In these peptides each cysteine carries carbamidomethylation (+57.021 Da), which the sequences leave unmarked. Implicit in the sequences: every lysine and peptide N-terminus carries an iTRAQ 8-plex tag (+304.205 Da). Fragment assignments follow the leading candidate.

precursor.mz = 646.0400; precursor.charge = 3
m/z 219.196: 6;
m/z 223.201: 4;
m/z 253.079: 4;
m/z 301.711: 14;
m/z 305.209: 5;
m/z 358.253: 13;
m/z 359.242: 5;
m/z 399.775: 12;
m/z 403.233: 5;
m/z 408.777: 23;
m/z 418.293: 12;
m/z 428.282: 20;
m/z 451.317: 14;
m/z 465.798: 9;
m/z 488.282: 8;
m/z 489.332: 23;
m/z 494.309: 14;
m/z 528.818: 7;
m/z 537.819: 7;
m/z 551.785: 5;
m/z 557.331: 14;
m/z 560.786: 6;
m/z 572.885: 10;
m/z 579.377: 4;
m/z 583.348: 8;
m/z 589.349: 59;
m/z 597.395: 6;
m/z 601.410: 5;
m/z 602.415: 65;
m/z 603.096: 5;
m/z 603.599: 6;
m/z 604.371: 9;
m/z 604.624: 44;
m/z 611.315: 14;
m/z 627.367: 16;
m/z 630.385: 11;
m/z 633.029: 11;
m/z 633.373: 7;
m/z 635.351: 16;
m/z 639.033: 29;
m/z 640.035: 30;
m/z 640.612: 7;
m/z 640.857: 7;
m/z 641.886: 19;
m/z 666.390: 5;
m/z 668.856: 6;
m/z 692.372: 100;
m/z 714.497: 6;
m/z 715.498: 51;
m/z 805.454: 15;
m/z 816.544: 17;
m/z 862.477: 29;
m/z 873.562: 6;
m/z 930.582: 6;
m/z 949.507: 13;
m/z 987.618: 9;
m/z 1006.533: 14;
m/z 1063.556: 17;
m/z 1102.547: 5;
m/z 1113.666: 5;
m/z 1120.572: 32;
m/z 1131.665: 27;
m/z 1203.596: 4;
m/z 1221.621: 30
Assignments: 359.242: y3 | 403.233: y7(2+) | 418.293: b1 | 488.282: y4 | 489.332: b2 | 551.785: y12-18(2+) | 560.786: y12(2+) | 602.415: b3 | 611.315: y13(2+) | 635.351: y5 | 640.035: precursor-18(3+) | 692.372: y6 | 715.498: b4 | 805.454: y7 | 816.544: b5 | 862.477: y8 | 873.562: b6 | 930.582: b7 | 949.507: y9 | 987.618: b8 | 1006.533: y10 | 1063.556: y11 | 1102.547: y12-18 | 1113.666: b10-18 | 1120.572: y12 | 1131.665: b10 | 1203.596: y13-18 | 1221.621: y13
Candidate: IALITGGGSGIGFEIAR
Probability correct: 99%
Also possible: none found
Mods: only the fixed ones
Formula: C80[13C]7H146N23[15N]O25
Monoisotopic mass: 1935.1096 Da
Matched intensity: 56%
Backbone bonds with an ion: 14 of 16
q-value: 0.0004
Source protein: 2,4-dienoyl-CoA reductase [(3E)-enoyl-CoA-producing] (PTTT1_LOCUS52646, A0A8J9X8L1)

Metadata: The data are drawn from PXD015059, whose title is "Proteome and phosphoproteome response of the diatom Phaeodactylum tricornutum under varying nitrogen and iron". Organism(s): Phaeodactylum tricornutum. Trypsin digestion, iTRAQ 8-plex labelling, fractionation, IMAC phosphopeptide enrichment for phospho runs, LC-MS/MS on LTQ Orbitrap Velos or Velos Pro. The protease used was trypsin. The spectra were recorded on LTQ Orbitrap Velos.